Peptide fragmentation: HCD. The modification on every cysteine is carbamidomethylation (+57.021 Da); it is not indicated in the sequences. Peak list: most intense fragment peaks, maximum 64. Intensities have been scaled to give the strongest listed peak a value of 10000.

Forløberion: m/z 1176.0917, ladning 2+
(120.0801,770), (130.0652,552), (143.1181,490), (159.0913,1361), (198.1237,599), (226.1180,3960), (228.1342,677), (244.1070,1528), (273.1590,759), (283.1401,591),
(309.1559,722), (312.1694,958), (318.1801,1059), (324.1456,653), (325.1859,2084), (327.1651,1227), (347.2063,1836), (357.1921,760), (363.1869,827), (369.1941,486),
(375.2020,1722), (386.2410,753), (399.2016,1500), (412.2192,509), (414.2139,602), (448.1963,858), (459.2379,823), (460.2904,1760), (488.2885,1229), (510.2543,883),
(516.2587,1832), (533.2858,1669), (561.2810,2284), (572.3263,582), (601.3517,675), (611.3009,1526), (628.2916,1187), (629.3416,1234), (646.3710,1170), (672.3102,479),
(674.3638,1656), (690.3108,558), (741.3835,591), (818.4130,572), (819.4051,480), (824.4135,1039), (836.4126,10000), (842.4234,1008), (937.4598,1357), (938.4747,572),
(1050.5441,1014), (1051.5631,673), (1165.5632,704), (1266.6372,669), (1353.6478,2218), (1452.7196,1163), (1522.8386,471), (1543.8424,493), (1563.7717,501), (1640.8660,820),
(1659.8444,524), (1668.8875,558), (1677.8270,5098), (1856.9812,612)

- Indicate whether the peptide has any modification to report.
  No reportable modification.

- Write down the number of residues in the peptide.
  A total of 21 residues.

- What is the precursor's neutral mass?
  M = (m/z − 1.00728) × 2 = 2350.169 Da.

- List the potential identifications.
  WGLGFLPQVSTDLTPQTFSEK, probability 90%

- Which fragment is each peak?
  imm(F) 120.0801; imm(W) 159.0913; int. PQ-CO 198.1237; int. PQ 226.1180; int. QV 228.1342; b2 244.1070; int. TPQ-H2O 309.1559; int. LGF 318.1801; int. PQV 325.1859; int. TPQ 327.1651; b3 357.1921; y3 363.1869; int. GLGF 375.2020; int. PQVS 412.2192; b4 414.2139; y4 510.2543; a5 533.2858; b5 561.2810; y5 611.3009; int. PQVSTD 628.2916; a6 646.3710; b6 674.3638; int. PQTFSE 690.3108; y7 836.4126; y8 937.4598; y9 1050.5441; y10 1165.5632; y12 1353.6478; y13 1452.7196; y15 1677.8270